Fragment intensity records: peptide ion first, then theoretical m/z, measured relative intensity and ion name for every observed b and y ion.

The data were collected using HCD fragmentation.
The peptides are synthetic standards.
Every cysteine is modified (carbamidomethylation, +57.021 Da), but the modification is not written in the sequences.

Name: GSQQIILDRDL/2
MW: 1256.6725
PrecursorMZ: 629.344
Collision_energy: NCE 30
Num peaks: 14
145.061 4 b2
247.129 3 y2
273.119 8 b3
401.178 17 b4
403.230 16 y3
514.262 17 b5
518.257 31 y4
557.317 2 y9++
627.346 5 b6
631.341 61 y5
744.425 100 y6
857.509 49 y7
985.568 28 y8
1011.558 2 b9

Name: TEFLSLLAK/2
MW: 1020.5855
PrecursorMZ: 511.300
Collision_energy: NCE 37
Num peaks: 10
147.113 21 y1
218.150 47 y2
231.098 100 b2
331.234 42 y3
378.166 11 b3
444.318 14 y4
531.350 50 y5
644.434 27 y6
791.503 35 y7
920.545 3 y8

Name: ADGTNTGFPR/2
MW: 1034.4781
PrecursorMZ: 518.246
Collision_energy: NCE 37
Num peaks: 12
175.119 24 y1
187.071 39 b2
244.093 17 b3
272.172 81 y2
345.140 5 b4
419.240 13 y3
476.262 100 y4
577.309 83 y5
691.352 92 y6
792.400 16 y7
849.421 53 y8
964.448 12 y9

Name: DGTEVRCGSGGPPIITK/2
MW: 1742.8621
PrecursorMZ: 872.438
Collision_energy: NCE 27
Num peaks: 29
147.113 18 y1
248.160 56 y2
274.103 3 b3
361.245 42 y3
403.146 6 b4
502.214 3 b5
538.725 10 b11++
571.381 6 y5
587.251 25 b12++
635.778 44 b13++
658.315 9 b6
668.434 15 y6
671.369 18 y13++
692.320 26 b14++
725.456 4 y7
748.862 7 b15++
782.477 4 y8
799.386 10 b16++
814.925 100 y16++
875.368 5 b8
962.400 6 b9
1019.421 6 b10
1076.443 51 b11
1086.561 4 y11
1173.495 3 b12
1242.662 4 y12
1383.632 41 b14
1496.716 31 b15
1597.764 10 b16

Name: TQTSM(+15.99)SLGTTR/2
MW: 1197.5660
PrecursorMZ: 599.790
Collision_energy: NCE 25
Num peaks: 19
175.119 2 y1
230.114 72 b2
276.167 4 y2
331.161 13 b3
377.214 3 y3
391.197 1 y7++
418.193 2 b4
434.236 20 y4
434.713 1 y8++
485.237 8 y9++
547.320 6 y5
549.266 7 y10++
565.229 2 b5
634.352 14 y6
652.261 1 b6
765.345 2 b7
781.387 10 y7
868.419 31 y8
969.467 100 y9

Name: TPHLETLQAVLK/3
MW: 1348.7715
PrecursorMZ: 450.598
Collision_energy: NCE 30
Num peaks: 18
147.113 60 y1
199.108 3 b2
225.129 3 b4++
260.197 74 y2
289.650 12 b5++
336.167 19 b3
340.174 10 b6++
359.265 26 y3
430.302 99 y4
449.251 17 b4
558.361 100 y5
578.293 41 b5
624.869 11 y11++
671.445 18 y6
679.341 90 b6
772.493 6 y7
792.425 14 b7
991.521 4 b9